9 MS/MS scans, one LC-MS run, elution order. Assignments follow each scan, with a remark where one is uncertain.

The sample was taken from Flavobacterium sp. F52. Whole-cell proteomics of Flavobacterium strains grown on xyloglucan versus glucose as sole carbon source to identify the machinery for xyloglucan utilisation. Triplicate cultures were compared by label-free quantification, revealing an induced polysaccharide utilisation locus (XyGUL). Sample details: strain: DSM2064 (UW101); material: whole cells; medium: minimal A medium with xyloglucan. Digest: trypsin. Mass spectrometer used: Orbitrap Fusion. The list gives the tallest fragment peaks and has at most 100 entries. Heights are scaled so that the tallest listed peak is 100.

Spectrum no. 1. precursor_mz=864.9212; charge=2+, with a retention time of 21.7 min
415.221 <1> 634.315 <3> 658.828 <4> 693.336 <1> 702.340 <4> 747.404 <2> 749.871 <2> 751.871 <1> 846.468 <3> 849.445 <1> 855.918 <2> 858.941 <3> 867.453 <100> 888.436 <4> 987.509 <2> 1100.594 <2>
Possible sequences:
- TELTTTMTEKESVMK, 60%
Labelled peaks: 693.336 (y12++), 749.871 (y13++), 855.918 (p-H2O++)

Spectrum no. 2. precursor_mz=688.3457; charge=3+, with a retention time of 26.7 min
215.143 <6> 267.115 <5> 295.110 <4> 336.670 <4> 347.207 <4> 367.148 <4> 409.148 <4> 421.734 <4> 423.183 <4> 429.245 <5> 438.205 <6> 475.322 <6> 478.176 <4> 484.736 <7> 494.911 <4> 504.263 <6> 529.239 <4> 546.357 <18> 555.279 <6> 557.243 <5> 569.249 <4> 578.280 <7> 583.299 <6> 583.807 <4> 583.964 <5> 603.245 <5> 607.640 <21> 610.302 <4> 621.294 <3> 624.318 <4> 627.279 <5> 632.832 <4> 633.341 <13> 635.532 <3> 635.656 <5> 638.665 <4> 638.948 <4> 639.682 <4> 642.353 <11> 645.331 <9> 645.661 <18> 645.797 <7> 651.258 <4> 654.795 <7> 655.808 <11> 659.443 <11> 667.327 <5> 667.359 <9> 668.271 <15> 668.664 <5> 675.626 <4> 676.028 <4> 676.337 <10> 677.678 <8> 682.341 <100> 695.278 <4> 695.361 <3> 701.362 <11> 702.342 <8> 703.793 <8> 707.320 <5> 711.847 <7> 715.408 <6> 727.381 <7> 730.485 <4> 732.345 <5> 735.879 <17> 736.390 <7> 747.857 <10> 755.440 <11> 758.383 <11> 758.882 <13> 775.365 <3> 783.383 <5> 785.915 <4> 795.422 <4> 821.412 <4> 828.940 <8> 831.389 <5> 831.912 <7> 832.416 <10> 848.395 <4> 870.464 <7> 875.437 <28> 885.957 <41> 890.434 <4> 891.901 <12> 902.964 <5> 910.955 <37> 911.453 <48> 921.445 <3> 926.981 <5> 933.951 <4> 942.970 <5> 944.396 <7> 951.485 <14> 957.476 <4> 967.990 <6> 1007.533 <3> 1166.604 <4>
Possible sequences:
- ELASFNHVASHDLQEPLR, 99%
Labelled peaks: 642.353 (y5+), 755.440 (y6+), 870.464 (y7+), 1007.533 (y8+), 504.263 (y8++), 583.299 (y10++), 632.832 (y11++), 701.362 (y12++), 758.383 (y13++), 831.912 (y14++), 875.437 (y15++), 910.955 (y16++), 607.640 (y16+++), 645.331 (y17+++), 654.795 (b12++), 775.365 (b14++), 624.318 (y11-NH3++), 645.797 (b12-H2O++), 702.342 (b13-H2O++), 831.389 (b15-NH3++), 682.341 (p-H2O+++), 645.661 (y17+++ isotope), 758.882 (y13++ isotope), 832.416 (y14++ isotope), 911.453 (y16++ isotope)

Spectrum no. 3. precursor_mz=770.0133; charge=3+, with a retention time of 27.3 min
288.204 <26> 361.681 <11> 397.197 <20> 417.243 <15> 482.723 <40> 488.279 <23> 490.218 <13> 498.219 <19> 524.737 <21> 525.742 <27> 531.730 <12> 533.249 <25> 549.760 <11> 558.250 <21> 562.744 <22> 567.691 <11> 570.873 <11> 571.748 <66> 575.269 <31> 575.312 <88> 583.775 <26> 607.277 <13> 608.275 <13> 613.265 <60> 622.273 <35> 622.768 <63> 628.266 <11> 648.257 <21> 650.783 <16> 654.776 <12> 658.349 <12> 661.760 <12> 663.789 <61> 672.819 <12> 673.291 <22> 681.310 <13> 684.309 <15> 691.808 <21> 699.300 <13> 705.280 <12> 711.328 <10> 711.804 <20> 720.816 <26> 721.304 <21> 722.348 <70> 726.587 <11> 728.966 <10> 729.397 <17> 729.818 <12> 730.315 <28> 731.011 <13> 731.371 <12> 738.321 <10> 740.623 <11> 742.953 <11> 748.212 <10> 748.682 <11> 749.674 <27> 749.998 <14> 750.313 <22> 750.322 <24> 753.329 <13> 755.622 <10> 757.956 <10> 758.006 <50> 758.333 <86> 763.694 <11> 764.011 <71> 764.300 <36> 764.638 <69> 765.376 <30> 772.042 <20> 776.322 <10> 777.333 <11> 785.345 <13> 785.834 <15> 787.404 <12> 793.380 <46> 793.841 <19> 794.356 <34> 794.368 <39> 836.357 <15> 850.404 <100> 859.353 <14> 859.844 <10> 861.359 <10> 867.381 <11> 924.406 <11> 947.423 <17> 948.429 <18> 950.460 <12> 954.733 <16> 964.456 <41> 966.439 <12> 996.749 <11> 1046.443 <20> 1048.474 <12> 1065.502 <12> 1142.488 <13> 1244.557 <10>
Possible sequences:
- YPLHWGGDSETTNGAM[Oxidation]SAELR, 99%
Labelled peaks: 288.204 (y2+), 417.243 (y3+), 488.279 (y4+), 575.312 (y5+), 722.348 (y6+), 361.681 (y6++), 793.380 (y7+), 397.197 (y7++), 850.404 (y8+), 964.456 (y9+), 482.723 (y9++), 1065.502 (y10+), 533.249 (y10++), 583.775 (y11++), 691.808 (y13++), 1142.488 (b10+), 571.748 (b10++), 622.273 (b11++), 729.818 (b13++), 758.333 (b14++), 793.841 (b15++), 867.381 (b16++), 658.349 (y6-CH4SO+), 947.423 (y9-NH3+), 1048.474 (y10-NH3+), 524.737 (y10-NH3++), 575.269 (y11-NH3++), 498.219 (b9-H2O++), 562.744 (b10-H2O++), 613.265 (b11-H2O++), 663.789 (b12-H2O++), 720.816 (b13-H2O++), 721.304 (b13-NH3++), 785.345 (b15-NH3++), 748.682 (p-CH4SO+++), 764.011 (p-H2O+++), 948.429 (y9-NH3+ isotope)

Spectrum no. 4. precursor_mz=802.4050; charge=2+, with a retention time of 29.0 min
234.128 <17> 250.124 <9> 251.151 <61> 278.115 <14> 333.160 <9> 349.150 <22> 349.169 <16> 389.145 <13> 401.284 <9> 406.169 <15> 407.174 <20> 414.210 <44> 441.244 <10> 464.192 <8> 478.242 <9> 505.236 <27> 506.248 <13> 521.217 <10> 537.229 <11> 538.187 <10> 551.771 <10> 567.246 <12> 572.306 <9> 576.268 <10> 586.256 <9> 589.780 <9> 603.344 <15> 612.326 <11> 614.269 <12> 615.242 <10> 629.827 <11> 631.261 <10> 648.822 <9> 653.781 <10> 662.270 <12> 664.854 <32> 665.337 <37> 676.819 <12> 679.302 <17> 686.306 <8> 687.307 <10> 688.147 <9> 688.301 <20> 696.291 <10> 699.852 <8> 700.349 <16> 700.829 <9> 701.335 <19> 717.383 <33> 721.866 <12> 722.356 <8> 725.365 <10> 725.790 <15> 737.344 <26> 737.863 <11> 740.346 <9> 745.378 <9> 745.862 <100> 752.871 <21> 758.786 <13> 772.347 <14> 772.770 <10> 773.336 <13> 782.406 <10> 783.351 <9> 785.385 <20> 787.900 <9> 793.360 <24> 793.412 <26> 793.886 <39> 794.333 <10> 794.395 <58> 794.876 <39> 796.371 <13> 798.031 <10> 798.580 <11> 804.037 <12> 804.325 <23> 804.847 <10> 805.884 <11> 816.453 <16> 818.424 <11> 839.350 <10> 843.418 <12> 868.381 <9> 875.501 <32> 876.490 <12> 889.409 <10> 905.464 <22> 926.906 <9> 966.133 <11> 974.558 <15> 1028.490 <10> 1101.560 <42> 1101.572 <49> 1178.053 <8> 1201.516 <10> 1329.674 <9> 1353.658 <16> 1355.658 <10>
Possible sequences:
- LHYGDLSDSTNLIR, 99%
Labelled peaks: 401.284 (y3+), 818.424 (y7+), 905.464 (y8+), 1353.658 (y12+), 745.862 (y13++), 251.151 (b2+), 414.210 (b3+), 586.256 (b5+), 737.344 (y13-NH3++), 793.886 (p-NH3++), 794.395 (p-NH3++ isotope)

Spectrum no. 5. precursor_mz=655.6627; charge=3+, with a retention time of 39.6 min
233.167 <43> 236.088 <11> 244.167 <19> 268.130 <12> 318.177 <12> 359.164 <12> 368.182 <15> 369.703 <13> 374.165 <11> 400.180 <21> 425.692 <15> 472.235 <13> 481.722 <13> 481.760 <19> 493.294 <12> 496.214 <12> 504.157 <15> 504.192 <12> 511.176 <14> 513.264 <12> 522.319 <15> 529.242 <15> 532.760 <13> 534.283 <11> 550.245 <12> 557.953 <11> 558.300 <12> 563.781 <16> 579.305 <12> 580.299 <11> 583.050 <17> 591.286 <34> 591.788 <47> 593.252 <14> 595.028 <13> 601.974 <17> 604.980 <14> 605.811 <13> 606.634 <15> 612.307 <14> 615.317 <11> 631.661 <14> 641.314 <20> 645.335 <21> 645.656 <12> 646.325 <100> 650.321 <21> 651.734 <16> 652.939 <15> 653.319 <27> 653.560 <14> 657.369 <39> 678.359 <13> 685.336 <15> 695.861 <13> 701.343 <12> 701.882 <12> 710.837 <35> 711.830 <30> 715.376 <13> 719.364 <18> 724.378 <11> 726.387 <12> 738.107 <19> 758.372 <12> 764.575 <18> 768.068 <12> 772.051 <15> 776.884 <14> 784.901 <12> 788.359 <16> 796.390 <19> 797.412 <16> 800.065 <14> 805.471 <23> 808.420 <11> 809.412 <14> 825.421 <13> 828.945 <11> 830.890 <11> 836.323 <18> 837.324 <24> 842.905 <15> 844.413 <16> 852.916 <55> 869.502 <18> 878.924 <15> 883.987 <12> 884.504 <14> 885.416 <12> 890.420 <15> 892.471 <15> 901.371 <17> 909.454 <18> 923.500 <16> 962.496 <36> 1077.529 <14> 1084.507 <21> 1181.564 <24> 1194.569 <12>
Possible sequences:
- FIGNIDIDDASFHYIPK, 99%
Labelled peaks: 244.167 (y2+), 657.369 (y5+), 962.496 (y8+), 481.760 (y8++), 1077.529 (y9+), 653.319 (y11++), 710.837 (y12++), 852.916 (y15++), 909.454 (y16++), 606.634 (y16+++), 318.177 (b3+), 758.372 (y13-H2O++), 844.413 (y15-NH3++), 233.167 (a2+)

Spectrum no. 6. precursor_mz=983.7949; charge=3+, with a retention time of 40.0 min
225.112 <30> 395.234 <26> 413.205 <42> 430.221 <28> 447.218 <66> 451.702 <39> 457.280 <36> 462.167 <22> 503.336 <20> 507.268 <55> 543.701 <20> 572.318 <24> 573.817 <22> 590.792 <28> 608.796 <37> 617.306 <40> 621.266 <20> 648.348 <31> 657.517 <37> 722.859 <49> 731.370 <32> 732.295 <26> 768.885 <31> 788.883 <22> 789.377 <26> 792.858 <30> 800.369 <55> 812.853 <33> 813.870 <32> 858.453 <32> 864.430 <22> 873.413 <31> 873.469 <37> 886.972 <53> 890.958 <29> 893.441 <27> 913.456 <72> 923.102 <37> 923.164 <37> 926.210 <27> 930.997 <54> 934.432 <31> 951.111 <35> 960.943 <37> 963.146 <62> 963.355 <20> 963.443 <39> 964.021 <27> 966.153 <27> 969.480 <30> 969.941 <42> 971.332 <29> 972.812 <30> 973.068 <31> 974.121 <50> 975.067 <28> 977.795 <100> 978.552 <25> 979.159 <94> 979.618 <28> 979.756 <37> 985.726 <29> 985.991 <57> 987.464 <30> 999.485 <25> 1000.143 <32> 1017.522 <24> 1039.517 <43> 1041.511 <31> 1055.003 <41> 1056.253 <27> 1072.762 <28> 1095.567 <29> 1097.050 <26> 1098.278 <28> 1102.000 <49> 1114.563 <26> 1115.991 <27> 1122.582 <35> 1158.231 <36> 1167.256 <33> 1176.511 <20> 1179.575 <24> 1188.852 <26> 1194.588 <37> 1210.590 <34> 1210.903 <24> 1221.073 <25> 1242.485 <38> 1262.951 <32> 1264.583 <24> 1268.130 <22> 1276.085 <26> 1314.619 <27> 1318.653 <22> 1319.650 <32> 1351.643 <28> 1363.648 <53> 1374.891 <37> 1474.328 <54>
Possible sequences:
- HSVVTSTEGISNIHNWYLYWDDANK, 90%
Labelled peaks: 447.218 (y4+), 812.853 (y12++), 969.941 (y15++), 1055.003 (y17++), 788.883 (b15++), 963.443 (b17++), 1194.588 (b20++), 960.943 (y15-H2O++), 722.859 (b14-H2O++), 873.413 (b16-NH3++), 977.795 (p-H2O+++)

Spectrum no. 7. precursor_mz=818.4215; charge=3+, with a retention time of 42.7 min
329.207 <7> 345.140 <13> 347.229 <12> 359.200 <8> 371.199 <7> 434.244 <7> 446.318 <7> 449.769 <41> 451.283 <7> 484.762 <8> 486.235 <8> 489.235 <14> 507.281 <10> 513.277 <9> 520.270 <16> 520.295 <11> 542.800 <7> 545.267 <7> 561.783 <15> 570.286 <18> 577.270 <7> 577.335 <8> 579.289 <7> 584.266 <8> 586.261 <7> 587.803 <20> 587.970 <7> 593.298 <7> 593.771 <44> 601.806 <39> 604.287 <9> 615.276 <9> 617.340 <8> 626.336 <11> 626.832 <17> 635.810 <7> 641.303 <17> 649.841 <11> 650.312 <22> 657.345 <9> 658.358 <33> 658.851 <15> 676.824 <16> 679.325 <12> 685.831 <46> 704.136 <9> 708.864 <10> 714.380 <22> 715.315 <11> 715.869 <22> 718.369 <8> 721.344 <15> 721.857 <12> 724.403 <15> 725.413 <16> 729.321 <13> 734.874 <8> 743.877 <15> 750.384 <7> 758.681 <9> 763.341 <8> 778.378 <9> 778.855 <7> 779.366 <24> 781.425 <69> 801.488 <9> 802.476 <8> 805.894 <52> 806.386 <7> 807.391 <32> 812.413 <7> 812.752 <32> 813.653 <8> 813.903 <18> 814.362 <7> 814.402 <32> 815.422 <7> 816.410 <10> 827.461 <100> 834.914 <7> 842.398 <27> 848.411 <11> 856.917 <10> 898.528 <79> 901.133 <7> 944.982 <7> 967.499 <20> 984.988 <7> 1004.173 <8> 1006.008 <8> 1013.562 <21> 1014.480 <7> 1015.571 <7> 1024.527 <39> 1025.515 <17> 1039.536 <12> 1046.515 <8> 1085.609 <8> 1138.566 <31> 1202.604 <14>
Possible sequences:
- KEAGVTAGLPDYINGWGFMVVTK, 99%
Labelled peaks: 347.229 (y3+), 577.335 (y5+), 724.403 (y6+), 781.425 (y7+), 967.499 (y8+), 1024.527 (y9+), 1138.566 (y10+), 626.336 (y11++), 813.903 (y14++), 984.988 (y18++), 657.345 (b7+), 714.380 (b8+), 827.461 (b9+), 1039.536 (b11+), 520.270 (b11++), 1202.604 (b12+), 601.806 (b12++), 658.358 (b13++), 743.877 (b15++), 1025.515 (y19-H2O++), 593.298 (b12-NH3++), 649.841 (b13-NH3++), 734.874 (b15-H2O++), 856.917 (b17-NH3++), 812.413 (p-H2O+++), 812.752 (p-NH3+++), 489.235 (int LPDY), 814.402 (y14++ isotope)
Another precursor seems to contribute: SDIHFEITQDLAADPGGNTVILK/3 at m/z 818.75, with 729.321 (b6+), 842.398 (b7+), 898.528 (y9+), 1013.562 (y10+)

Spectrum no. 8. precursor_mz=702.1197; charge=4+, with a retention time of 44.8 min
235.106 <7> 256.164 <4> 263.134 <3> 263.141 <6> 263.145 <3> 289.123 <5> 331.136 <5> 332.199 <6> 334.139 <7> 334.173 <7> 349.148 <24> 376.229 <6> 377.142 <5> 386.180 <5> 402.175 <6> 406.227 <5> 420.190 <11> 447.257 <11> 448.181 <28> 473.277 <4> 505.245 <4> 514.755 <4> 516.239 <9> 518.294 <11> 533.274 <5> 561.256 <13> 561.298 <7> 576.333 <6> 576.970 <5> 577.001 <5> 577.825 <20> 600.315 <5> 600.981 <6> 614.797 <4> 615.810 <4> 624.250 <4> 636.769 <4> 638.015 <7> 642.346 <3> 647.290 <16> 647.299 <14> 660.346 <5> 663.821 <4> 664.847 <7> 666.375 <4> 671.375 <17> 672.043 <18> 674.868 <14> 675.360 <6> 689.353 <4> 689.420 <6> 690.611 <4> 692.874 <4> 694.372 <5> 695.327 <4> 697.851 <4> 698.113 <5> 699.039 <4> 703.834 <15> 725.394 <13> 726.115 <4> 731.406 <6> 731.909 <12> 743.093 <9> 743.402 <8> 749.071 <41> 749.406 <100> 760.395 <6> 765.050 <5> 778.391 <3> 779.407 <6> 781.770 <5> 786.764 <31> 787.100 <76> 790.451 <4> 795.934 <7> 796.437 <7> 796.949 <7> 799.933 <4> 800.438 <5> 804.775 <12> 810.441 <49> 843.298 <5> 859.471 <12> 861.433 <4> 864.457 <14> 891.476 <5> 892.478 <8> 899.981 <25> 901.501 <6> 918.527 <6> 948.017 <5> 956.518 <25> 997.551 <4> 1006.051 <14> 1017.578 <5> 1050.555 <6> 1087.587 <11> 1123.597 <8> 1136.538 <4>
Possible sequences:
- GGDFAIAYVIAHEIGHHVQTLLGTSAK, 99%
Labelled peaks: 406.227 (y4+), 576.333 (y6+), 689.420 (y7+), 790.451 (y8+), 918.527 (y9+), 1017.578 (y10+), 577.825 (y11++), 674.868 (y13++), 731.406 (y14++), 795.934 (y15++), 864.457 (y16++), 899.981 (y17++), 600.315 (y17+++), 956.518 (y18++), 638.015 (y18+++), 1006.051 (y19++), 1087.587 (y20++), 725.394 (y20+++), 749.071 (y21+++), 786.764 (y22+++), 810.441 (y23+++), 859.471 (y24+++), 377.142 (b4+), 448.181 (b5+), 561.256 (b6+), 901.501 (y9-NH3+), 891.476 (y17-NH3++), 948.017 (y18-NH3++), 997.551 (y19-NH3++), 663.821 (b13-H2O++), 349.148 (a4+), 697.851 (p-NH3++++), 256.164 (int AIA), 334.139 (int DFA), 334.173 (int AYV), 447.257 (int IAYV), 749.406 (y21+++ isotope), 787.100 (y22+++ isotope), 796.437 (y15++ isotope)

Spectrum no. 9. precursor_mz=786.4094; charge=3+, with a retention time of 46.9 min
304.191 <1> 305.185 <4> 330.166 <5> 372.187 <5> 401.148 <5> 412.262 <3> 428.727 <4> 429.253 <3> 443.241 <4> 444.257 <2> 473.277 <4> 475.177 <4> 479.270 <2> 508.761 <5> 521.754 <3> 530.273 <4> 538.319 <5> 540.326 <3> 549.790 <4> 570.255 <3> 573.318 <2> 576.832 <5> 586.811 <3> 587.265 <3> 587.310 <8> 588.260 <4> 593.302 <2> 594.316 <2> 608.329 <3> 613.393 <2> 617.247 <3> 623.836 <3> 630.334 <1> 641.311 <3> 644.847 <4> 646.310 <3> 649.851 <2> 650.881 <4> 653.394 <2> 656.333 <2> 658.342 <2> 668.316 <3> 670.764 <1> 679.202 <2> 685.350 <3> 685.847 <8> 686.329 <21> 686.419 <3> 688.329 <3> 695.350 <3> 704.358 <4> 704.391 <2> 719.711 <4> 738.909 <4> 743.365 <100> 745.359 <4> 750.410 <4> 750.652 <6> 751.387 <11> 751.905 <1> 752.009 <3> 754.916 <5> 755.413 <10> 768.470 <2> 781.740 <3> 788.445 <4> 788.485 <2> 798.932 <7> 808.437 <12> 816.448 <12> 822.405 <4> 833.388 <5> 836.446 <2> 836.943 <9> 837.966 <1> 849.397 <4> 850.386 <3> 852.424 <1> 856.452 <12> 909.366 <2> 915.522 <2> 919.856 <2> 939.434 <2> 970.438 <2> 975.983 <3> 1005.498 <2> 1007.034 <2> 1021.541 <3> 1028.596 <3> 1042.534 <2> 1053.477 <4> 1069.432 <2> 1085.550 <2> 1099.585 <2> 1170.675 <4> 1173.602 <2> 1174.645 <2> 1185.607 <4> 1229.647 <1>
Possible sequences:
- NTEELVYPLLSEIIPDLDQR, 99%
Labelled peaks: 646.310 (y5+), 743.365 (y6+), 372.187 (y6++), 856.452 (y7+), 428.727 (y7++), 549.790 (y9++), 1185.607 (y10+), 593.302 (y10++), 649.851 (y11++), 754.916 (y13++), 836.446 (y14++), 1007.034 (y17++), 587.265 (b5+), 686.329 (b6+), 849.397 (b7+), 668.316 (b6-H2O+), 330.166 (int LSE), 473.277 (int LVYP)